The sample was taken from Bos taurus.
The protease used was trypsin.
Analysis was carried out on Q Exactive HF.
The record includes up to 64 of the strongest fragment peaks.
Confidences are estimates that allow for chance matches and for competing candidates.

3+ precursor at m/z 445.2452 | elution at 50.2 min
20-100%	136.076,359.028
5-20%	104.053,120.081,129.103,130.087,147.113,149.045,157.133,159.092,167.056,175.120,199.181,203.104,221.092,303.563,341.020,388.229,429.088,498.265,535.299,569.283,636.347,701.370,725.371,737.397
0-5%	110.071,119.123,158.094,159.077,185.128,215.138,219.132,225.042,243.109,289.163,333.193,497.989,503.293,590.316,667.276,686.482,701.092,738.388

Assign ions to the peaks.
120.081 immonium F
157.133 a2
158.094 y1-17
175.120 y1
185.128 b2
289.163 y2
388.229 y3
498.265 b5
535.299 y4
636.347 y5
737.397 y6

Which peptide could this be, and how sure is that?
ALQNAVTTFVNR, near certain, 99%

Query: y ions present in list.
y1, y2, y3, y4, y5 and y6.